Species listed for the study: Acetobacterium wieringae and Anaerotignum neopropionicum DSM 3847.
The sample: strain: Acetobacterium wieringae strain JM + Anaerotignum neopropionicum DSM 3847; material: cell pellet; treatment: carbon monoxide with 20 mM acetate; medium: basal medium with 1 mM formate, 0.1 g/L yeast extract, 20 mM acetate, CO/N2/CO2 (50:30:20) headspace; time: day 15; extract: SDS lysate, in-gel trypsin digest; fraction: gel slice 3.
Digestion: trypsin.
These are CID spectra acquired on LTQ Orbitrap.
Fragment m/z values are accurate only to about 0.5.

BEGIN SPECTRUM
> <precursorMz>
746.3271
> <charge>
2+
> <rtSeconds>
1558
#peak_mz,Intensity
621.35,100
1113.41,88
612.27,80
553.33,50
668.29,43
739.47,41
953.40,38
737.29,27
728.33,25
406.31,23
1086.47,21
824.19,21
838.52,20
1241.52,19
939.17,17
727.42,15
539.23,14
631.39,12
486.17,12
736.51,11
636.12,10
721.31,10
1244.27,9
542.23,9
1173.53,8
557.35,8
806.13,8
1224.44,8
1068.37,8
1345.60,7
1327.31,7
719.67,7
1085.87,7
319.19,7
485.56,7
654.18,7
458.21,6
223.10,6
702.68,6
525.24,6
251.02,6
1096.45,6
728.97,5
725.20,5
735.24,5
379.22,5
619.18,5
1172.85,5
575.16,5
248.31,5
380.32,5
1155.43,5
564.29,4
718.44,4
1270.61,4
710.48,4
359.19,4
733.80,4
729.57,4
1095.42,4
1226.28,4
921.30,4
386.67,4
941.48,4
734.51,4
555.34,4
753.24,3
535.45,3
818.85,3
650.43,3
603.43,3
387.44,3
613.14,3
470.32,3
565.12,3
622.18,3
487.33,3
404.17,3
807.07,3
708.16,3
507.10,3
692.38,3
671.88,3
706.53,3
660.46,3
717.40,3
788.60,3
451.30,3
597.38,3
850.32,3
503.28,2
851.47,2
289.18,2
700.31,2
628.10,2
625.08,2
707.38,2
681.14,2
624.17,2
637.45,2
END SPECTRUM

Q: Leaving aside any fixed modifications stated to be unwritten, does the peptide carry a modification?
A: Yes, specifically carbamidomethylation on C4.

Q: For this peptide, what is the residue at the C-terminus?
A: Lysine [K].

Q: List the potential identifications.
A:
- SYQC[+57.0215]DVADFSATK: 99%

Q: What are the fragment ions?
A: y2 at 248.31, y3 at 319.19, y4 at 406.31, y5 at 553.33, y6 at 668.29, y7 at 739.47, y8 at 838.52, y9 at 953.40, y10 at 1113.41, y10^2+ at 557.35, y11 at 1241.52, y11^2+ at 621.35, b2 at 251.02, b3 at 379.22, b4 at 539.23, b5 at 654.18, b6 at 753.24, b7 at 824.19, b8 at 939.17, b9 at 1086.47, b10 at 1173.53, b11 at 1244.27, b12 at 1345.60, y7-H2O at 721.31, y10-H2O at 1095.42, y10-NH3 at 1096.45, y11-H2O^2+ at 612.27, b5-H2O at 636.12, b6-H2O at 735.24, b8-H2O at 921.30, b9-H2O at 1068.37, b10-H2O at 1155.43, a2 at 223.10, prec-H2O^2+ at 737.29

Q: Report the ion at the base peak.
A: The ion y11^2+ accounts for m/z 621.35: the last 11 residues (QCDVADFSATK), charge 2+.

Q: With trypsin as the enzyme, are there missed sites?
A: No missed sites.

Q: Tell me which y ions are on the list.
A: y2, y3, y4, y5, y6, y7, y8, y9, y10 and y11.

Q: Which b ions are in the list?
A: b2, b3, b4, b5, b6, b7, b8, b9, b10, b11 and b12.